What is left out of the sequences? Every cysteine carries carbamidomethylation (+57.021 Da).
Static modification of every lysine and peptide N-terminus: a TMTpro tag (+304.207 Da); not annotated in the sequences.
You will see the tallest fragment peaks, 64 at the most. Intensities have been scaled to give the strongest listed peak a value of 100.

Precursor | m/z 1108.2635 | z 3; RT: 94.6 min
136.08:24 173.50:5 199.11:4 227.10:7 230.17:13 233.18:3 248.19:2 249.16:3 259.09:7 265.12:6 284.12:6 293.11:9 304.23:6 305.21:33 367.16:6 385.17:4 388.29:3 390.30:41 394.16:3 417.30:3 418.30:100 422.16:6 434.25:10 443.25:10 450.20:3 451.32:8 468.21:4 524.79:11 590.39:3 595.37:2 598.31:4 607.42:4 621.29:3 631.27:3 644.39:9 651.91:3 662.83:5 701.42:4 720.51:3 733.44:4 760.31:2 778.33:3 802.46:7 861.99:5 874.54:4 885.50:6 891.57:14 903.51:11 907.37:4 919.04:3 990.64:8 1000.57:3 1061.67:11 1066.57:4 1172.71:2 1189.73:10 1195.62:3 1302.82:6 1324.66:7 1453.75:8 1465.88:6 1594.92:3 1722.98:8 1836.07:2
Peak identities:
451.32  y1
607.42  y2
720.51  y3
891.57  y5
990.64  y6
1061.67  y7
1189.73  y8
595.37  y8++
1302.82  y9
651.91  y9++
1465.88  y10
733.44  y10++
1594.92  y11
1722.98  y13
861.99  y13++
1836.07  y14
418.30  b1
644.39  b3
701.42  b4
802.46  b5
903.51  b6
1066.57  b7
1195.62  b8
1324.66  b9
590.39  y2-NH3
874.54  y5-NH3
1172.71  y8-NH3
885.50  b6-H2O
390.30  a1
199.11  int(PE-CO)
227.10  int(PE)
259.09  int(EE)
265.12  int(TY)
284.12  int(PEG)
293.11  int(YE)
385.17  int(PEGT)
394.16  int(TYE)
422.16  int(YEE)
136.08  imm(Y)
305.21  tag ion
Possible peptides:
  LPEGTTYEEYLGAEYLQAVGNIRK [99%]
Modifications: only the fixed ones
Molecular formula: C138[13C]14H238N32[15N]4O46
Calculated mass: 3321.7742 Da
Intensity explained: 77%
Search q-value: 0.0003
Observed mass: 3321.769 Da
Residues the ladder does not order: P2-E3, G12-A13, G20-N21

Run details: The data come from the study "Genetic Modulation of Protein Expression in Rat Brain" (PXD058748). Taxon: Rattus norvegicus. The sample: material: whole brain. Protease used: trypsin. The spectra come from Orbitrap Fusion, and fragmentation was by HCD.